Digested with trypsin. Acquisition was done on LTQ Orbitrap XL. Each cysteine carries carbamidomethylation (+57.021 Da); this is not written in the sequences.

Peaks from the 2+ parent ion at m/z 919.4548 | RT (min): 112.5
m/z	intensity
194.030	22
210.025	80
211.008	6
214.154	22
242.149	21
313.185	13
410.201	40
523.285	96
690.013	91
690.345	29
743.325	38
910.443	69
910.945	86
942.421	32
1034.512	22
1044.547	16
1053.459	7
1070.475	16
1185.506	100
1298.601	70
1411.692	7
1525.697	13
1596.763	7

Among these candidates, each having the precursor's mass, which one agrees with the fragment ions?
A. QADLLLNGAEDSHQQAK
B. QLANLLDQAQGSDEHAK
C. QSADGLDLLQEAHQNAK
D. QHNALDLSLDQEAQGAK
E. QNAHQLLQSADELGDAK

QLANLLDQAQGSDEHAK, candidate B.

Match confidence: 99%
Identified fragments: 214.154 a2, 242.149 b2, 313.185 b3, 410.201 b4-NH3, 523.285 b5-NH3, 743.325 y7, 910.443 parent-H2O(2+), 910.945 parent-NH3(2+), 942.421 y9, 1053.459 y10-NH3, 1070.475 y10, 1185.506 y11, 1298.601 y12, 1411.692 y13, 1525.697 y14, 1596.763 y15